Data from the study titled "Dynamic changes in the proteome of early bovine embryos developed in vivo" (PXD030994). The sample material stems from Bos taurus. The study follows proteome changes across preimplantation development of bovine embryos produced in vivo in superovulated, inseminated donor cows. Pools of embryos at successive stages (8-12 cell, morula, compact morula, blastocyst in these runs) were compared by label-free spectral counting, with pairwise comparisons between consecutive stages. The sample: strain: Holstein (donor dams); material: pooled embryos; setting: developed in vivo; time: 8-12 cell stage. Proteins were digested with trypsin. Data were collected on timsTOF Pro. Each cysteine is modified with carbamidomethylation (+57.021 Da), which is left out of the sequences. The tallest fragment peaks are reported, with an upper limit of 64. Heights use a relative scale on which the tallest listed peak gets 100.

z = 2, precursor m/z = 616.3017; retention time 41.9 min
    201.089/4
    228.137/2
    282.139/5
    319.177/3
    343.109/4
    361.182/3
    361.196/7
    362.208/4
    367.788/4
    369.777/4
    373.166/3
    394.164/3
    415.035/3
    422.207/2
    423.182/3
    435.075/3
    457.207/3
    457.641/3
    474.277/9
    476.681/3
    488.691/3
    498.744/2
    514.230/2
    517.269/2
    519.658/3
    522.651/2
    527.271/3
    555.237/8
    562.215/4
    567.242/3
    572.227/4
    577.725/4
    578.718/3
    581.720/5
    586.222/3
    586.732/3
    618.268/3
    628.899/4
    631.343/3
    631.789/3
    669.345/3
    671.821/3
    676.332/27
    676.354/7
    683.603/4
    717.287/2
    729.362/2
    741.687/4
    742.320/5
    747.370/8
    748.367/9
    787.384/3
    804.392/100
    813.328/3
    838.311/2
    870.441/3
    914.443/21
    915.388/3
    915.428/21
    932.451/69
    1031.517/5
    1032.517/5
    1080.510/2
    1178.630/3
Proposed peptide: EAVQGASDLWR
Probability correct: 99%
Mass error: -8.5 ppm; Organism: Bos taurus; Precursor neutral mass: 1230.589 Da; Stretches of unproven order: E1-A2, S7-D8, W10-R11
Peak labels: {"y(7)": 804.392, "y(8)": 932.451, "y(5)": 676.332, "y(8)-NH3": 915.428, "y(8)-H2O": 914.443, "y(3)": 474.277, "y(6)": 747.370, "y(2)": 361.196, "y(9) M+1": 1032.517, "y(9)": 1031.517, "b(3)-H2O": 282.139, "b(2)": 201.089, "y(6)-H2O": 729.362}